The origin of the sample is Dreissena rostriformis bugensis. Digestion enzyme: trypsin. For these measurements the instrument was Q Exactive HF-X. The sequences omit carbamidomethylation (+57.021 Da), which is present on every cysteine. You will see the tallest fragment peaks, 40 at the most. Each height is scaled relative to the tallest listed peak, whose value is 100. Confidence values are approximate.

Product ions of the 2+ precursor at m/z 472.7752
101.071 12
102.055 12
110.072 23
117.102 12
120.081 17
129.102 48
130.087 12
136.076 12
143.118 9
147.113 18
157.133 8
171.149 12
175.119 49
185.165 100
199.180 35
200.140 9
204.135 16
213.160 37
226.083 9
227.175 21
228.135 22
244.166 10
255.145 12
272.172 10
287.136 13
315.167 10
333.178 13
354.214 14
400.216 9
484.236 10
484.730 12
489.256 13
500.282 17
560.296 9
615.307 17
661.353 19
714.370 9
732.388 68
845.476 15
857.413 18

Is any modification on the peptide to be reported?
Modifications to report: none.

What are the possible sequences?
- VLATNLEGK - 99%

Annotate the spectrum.
imm E 102.055, y1-H2O 129.102, y1-NH3 130.087, y1 147.113, a2 185.165, internal NL-CO 200.140, y2 204.135, b2 213.160, internal NL 228.135, internal ATN 287.136, y3-H2O 315.167, y3 333.178, y6 661.353, y7 732.388, y8 845.476

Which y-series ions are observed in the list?
y1, y2, y3, y6, y7 and y8.

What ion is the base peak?
For m/z 185.165, the assignment is a2: the first 2 residues (VL), charge 1+, minus CO.